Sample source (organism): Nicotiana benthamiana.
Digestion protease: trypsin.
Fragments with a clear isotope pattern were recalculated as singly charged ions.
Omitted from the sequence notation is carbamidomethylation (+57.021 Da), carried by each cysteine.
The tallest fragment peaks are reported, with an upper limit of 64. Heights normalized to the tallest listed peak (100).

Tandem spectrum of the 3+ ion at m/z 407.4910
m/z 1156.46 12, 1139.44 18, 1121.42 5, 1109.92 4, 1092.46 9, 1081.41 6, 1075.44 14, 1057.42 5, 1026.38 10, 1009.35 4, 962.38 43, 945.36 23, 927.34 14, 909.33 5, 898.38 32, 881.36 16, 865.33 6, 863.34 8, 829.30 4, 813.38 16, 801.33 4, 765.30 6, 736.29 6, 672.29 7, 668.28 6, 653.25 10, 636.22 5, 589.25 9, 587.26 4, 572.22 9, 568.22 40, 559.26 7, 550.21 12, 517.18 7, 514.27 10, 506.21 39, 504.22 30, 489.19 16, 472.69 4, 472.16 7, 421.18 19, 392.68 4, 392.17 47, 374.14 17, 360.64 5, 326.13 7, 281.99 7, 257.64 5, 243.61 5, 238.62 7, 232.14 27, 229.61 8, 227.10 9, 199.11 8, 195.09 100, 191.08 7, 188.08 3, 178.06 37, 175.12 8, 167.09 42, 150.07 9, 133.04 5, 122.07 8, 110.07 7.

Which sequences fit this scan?
GHPEM(ox)M(ox)NCGR [0.99]

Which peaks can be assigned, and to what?
110.07 is immonium H; 133.04 is immonium C(cam); 167.09 is a2; 175.12 is y1; 188.08 is y3-NH3^2; 195.09 is b2; 199.11 is internal PE-CO; 227.10 is internal PE; 232.14 is y2; 374.14 is internal PEM(ox); 392.17 is y3; 421.18 is b4; 489.19 is y4-NH3; 504.22 is b5-CH4SO; 506.21 is y4; 550.21 is b5-H2O; 568.22 is b5; 589.25 is y5-CH4SO; 636.22 is y5-NH3; 653.25 is y5; 736.29 is y6-CH4SO; 765.30 is b7-CH4SO; 829.30 is b7; 865.33 is y7-CH4SO; 962.38 is y8-CH4SO; 1009.35 is y8-NH3; 1026.38 is y8

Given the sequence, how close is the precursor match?
The deviation from the calculated m/z of 407.4917 is -1.7 ppm.